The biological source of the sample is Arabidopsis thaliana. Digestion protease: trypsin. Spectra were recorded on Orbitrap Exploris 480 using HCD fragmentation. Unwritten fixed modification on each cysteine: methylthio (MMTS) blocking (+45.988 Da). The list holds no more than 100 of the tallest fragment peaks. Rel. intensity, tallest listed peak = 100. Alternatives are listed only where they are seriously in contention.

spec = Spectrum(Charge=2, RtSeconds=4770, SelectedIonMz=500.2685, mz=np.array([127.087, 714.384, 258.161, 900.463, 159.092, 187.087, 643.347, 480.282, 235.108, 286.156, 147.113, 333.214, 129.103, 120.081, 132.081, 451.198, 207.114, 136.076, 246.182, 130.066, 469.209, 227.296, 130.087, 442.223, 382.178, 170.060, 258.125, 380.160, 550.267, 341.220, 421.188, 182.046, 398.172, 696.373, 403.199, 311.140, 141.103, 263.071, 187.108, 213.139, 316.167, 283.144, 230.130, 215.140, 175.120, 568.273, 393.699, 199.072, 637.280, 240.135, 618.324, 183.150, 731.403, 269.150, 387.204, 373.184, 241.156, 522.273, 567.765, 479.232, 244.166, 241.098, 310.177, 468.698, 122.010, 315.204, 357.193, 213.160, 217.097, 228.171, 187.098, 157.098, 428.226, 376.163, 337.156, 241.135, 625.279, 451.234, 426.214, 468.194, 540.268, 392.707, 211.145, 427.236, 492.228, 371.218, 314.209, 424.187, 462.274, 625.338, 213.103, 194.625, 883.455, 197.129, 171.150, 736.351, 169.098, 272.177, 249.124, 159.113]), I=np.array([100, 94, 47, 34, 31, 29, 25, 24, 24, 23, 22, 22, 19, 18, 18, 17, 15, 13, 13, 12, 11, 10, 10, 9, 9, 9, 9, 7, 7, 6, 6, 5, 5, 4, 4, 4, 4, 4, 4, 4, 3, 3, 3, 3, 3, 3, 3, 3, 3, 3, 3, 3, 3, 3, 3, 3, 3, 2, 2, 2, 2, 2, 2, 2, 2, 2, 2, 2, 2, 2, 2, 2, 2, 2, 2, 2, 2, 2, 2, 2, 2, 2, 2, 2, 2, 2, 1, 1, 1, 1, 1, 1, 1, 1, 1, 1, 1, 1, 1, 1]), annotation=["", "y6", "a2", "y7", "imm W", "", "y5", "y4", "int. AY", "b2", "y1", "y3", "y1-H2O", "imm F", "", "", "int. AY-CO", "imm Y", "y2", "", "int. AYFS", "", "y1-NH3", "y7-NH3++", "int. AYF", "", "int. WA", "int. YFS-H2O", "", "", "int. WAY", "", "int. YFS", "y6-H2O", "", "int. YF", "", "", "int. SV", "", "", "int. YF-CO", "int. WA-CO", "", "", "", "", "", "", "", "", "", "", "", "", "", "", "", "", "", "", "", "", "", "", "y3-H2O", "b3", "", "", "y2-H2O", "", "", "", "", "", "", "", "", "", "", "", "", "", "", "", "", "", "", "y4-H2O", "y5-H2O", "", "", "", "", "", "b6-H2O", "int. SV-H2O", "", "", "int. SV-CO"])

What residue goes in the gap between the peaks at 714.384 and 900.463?
They sit 186.079 apart, and that matches tryptophan (W) (residue mass 186.079).

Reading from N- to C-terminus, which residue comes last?
K = lysine.

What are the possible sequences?
VWAYFSVK, probability 0.99

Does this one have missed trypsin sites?
Zero missed sites.

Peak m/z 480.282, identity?
m/z 480.282, ion y4, the last 4 residues (FSVK), charge 1+.

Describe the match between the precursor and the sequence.
Using the theoretical m/z of 500.2686, one obtains an error of -0.1 ppm.

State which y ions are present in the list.
y1, y2, y3, y4, y5, y6 and y7.